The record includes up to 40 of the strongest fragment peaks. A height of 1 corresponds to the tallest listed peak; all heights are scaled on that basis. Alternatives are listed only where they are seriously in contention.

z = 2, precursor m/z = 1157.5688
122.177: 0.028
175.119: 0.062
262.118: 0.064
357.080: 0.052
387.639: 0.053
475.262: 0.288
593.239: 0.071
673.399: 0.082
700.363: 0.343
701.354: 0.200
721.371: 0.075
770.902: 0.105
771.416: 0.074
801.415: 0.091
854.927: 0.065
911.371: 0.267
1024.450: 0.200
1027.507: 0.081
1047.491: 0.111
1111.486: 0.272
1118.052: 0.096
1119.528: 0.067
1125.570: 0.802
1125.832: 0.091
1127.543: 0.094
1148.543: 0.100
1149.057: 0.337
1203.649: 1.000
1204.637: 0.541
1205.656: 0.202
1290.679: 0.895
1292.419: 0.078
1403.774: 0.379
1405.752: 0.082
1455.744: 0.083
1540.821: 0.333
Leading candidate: NFTM(ox)TYHLSPGNYVVVAQTR (high, 90%)
Modified residues: oxidation on M4 | Error: +0.8 ppm | Backbone bonds with an ion: 8 of 19 | Protein: Calpain-13 (CAPN13, Q6MZZ7) | Location: 444-463 | Taxon: Homo sapiens | Neutral mass: 2313.123 Da | Order taken from the database: N1-F2, T3-Y6, P10-V14, A17-T19
Assignments: y1+ = 175.119, b2+ = 262.118, y4+ = 475.262, b5-H2O+ = 593.239, y6+ = 673.399, b7+ = 911.371, b8+ = 1024.450, b9-CH4SO+ = 1047.491, b9+ = 1111.486, precursor-CH4SO++ = 1125.570, precursor-NH3++ = 1149.057, y11+ = 1203.649, y12+ = 1290.679, y13+ = 1403.774, y14+ = 1540.821

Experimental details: Organism: Homo sapiens. The digesting enzyme was trypsin. Precursor fragmentation: HCD.